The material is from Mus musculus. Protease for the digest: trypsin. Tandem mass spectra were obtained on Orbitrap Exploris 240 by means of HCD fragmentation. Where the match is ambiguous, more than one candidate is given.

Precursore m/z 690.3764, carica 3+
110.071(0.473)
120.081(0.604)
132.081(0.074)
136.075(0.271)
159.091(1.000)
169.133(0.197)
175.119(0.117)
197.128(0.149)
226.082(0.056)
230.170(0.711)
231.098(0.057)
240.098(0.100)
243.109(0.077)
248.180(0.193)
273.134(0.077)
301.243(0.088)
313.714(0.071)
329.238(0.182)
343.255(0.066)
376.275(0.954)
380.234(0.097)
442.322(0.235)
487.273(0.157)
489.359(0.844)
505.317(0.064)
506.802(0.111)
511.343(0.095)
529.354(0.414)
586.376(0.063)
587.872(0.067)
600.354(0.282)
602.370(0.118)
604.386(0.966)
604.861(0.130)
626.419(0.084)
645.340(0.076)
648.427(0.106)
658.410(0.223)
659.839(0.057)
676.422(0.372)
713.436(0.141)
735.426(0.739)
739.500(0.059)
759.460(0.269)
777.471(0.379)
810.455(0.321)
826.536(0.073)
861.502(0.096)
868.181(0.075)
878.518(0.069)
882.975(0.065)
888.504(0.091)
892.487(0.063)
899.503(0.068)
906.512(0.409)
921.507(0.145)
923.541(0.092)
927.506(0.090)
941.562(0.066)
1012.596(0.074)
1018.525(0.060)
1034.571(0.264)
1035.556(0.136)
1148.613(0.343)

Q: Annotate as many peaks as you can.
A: 376.275 y1 +K[+229.1629] | 489.359 y2 +L | 604.386 y3 +D | 735.426 y4 +M | 921.507 y5 +W | 1035.556 y6 +N | 329.238 b1 +[+229.1629]-V | 442.322 b2 +L | 529.354 b3 +S | 676.422 b4 +F | 777.471 b5 +T | 906.512 b6 +E | 1034.571 b7 +Q | 1148.613 b8 +N | 586.376 y3-18 | 1018.525 y6-17 | 511.343 b3-18 | 658.410 b4-18 | 759.460 b5-18 | 888.504 b6-18 | 301.243 a1 | 648.427 a4 | 878.518 a6 | 231.098 internal TE | 243.109 internal QN | 120.081 imm. F | 159.091 imm. W | 230.170 intact tag

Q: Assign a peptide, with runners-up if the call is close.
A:
1) [+229.1629]-VLSFTEQNWMDLK[+229.1629]	0.99